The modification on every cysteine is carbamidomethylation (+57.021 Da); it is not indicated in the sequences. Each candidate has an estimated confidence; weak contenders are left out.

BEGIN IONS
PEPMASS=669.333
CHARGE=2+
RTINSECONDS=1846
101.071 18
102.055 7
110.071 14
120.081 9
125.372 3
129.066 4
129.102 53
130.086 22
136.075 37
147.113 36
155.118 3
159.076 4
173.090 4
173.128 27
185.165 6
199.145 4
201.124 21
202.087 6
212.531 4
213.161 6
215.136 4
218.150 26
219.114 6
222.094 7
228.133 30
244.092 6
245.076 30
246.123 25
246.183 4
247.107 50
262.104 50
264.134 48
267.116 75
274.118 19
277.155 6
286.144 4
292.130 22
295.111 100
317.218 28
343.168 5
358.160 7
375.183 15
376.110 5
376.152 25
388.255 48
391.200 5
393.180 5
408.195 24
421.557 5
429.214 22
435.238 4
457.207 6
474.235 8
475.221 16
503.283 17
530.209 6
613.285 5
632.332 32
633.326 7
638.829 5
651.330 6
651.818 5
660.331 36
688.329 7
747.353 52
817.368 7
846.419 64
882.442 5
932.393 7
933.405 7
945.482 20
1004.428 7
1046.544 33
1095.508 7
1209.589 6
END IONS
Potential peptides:
* QYTVVDEN[Deamidated]AVAK: 99%
Modified residues: deamidation on N8
Molecular formula: C58H92N14O22
Monoisotopic mass: 1336.6511 Da
Backbone bonds with an ion: 11 of 11
Precursor neutral mass: 1336.651 Da
Order not shown by the fragments: none
Peak annotations: [(101.071, "a(1)"), (102.055, "E immonium"), (129.102, "y(1)-H2O"), (130.086, "y(1)-NH3"), (136.075, "Y immonium"), (147.113, "y(1)"), (199.145, "internal VV"), (201.124, "y(2)-NH3"), (218.150, "y(2)"), (245.076, "internal DE"), (264.134, "a(2)"), (274.118, "b(2)-H2O"), (292.130, "b(2)"), (317.218, "y(3)"), (376.152, "b(3)-NH3"), (388.255, "y(4)"), (393.180, "b(3)"), (474.235, "b(4)-H2O"), (475.221, "b(4)-NH3"), (503.283, "y(5)"), (632.332, "y(6)"), (660.331, "precursor-H2O^2"), (688.329, "b(6)-H2O"), (747.353, "y(7)"), (817.368, "b(7)-H2O"), (846.419, "y(8)"), (932.393, "b(8)-H2O"), (945.482, "y(9)"), (1004.428, "b(9)-NH3"), (1046.544, "y(10)"), (1209.589, "y(11)")]

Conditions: Sample origin: Homo sapiens. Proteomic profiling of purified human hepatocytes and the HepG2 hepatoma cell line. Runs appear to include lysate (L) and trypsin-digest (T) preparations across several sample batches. The method of fragmentation was HCD.